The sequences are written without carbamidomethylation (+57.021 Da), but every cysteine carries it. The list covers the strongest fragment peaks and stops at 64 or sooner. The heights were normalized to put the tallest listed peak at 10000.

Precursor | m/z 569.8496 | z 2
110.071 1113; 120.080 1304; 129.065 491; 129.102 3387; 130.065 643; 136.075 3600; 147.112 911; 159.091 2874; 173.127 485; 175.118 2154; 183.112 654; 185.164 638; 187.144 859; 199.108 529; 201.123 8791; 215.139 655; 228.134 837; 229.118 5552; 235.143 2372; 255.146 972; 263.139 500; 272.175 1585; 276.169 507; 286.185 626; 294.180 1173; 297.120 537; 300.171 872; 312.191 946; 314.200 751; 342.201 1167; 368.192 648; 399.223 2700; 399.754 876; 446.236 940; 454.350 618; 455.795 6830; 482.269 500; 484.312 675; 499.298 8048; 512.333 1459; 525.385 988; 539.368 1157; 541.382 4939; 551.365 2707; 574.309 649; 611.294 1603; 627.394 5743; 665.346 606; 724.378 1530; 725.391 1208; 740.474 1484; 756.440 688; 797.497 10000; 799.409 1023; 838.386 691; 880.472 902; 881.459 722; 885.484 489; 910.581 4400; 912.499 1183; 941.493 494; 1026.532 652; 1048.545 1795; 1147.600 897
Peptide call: DILGIKPVQR
Reliability: 0.99
PTMs: none | Chemical formula: C51H91N15O14 | Precursor mass error: -2.1 ppm | Cleavages seen: 7 of 9 | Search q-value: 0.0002 | From protein: Arginine--tRNA ligase, cytoplasmic (RARS1, P54136) | Precursor neutral mass: 1137.685 Da | Specificity: one end was not made by the enzyme | Residues the ladder does not order: P7-Q9
Fragment ions: 175.118: y1; 201.123: a2; 228.134: internal VQ; 229.118: b2; 312.191: b6-NH3 2+; 314.200: y5 2+; 342.201: b3; 399.223: b4; 455.795: y8 2+; 482.269: y4-NH3; 499.298: y4; 512.333: y9 2+; 627.394: y5; 740.474: y6; 797.497: y7; 910.581: y8

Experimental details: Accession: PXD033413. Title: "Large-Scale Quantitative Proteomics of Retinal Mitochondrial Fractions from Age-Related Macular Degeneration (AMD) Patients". Biological source: Homo sapiens. Recorded for this sample: material: retinal pigment epithelium, organelle-enriched fraction; clinical group: early AMD (Minnesota Grading System stage 2). Protease for the digest: trypsin. Instrument: Orbitrap Fusion Lumos.